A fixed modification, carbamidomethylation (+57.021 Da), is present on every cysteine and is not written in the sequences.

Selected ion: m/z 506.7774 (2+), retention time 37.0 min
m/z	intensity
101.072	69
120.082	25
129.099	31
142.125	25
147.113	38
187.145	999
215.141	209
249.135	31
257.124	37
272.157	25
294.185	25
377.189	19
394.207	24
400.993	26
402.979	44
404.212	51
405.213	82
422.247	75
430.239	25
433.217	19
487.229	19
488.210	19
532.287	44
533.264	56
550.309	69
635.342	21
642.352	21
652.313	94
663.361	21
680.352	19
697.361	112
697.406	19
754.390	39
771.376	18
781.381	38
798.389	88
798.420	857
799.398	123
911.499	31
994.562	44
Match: TITFQQFK (high, 99%)
Mods: none | Monoisotopic mass: 1011.5389 Da | Mass error: +1.3 ppm | Explained intensity: 75% | Observed mass: 1011.540 Da
Fragment annotation: y1 at 147.11, y2 at 294.19, y3 at 422.25, y4 at 550.31, y5 at 697.36, y6 at 798.42, y7 at 911.50, b2 at 215.14, y3-NH3 at 405.21, y4-NH3 at 533.26, y5-NH3 at 680.35, y6-NH3 at 781.38, a2 at 187.15, internal QQ at 257.12, imm(Q) at 101.07, imm(F) at 120.08

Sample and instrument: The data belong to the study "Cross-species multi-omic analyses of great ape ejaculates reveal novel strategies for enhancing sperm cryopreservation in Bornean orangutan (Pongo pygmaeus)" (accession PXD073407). Species listed for the study: Pan troglodytes and Pongo pygmaeus. Conditions of this sample: material: sperm cells. Proteins were cut into peptides with trypsin. Run on Orbitrap Fusion.